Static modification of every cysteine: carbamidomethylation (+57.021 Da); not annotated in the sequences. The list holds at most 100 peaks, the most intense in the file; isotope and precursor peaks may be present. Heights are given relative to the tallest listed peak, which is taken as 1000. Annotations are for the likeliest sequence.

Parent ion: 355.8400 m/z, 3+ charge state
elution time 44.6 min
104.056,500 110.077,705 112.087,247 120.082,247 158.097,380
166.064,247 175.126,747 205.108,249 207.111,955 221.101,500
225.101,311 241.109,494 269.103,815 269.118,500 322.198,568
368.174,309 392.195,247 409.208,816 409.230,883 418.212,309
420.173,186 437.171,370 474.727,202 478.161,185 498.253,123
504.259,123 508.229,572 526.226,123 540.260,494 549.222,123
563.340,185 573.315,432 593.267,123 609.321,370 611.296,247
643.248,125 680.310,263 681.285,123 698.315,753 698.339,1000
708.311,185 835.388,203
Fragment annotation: 112.087 Imm-R-NH3, 120.082 Imm-F, 368.174 b3, 392.195 y3-NH3, 508.229 b5-H2O, 540.260 y4, 611.296 y5, 835.388 y7
Suggested sequence: VMHSAMSFR
Confidence: confident
Mods: none; Calculated monoisotopic mass: 1064.4896 Da; Precursor error: +8.1 ppm; Cleavages seen: 4 of 8; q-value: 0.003; Precursor neutral mass: 1064.498 Da

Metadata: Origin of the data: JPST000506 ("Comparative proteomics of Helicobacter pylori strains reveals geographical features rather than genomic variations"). Sample details: organism: Helicobacter pylori. Cleaved with trypsin.